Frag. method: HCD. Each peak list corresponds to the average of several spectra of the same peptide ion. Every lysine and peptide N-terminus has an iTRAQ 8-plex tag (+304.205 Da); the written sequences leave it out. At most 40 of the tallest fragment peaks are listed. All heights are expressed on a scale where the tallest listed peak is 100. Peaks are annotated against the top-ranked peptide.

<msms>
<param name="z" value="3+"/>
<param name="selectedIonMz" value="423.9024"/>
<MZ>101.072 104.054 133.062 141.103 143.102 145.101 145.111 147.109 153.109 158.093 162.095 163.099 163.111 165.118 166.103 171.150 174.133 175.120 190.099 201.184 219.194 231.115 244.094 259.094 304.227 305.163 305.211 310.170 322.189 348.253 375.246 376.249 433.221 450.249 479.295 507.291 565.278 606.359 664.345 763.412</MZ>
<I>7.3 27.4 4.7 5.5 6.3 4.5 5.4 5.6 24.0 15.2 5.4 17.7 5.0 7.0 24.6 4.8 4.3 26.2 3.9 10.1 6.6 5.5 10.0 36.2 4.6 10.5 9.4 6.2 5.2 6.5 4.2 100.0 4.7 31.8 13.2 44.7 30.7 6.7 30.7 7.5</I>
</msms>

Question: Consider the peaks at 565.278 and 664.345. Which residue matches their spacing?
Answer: Delta = 99.067; match: valine (V) (residue mass 99.068).

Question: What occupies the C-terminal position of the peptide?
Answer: Arginine, i.e. R.

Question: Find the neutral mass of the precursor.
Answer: The neutral mass is 1268.685 Da, from (m/z − 1.00728) × 3.

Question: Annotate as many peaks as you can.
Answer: 175.120 = y(1) | 322.189 = y(2) | 450.249 = y(3) | 565.278 = y(4) | 664.345 = y(5) | 763.412 = y(6) | 376.249 = b(1) | 507.291 = b(2) | 606.359 = b(3) | 158.093 = y(1)-NH3 | 305.163 = y(2)-NH3 | 433.221 = y(3)-NH3 | 348.253 = a(1) | 479.295 = a(2) | 231.115 = internal MV | 244.094 = internal DQ | 101.072 = imm(Q) | 104.054 = imm(M) | 305.211 = tag ion

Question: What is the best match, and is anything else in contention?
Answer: AMVVDQFR, probability 99%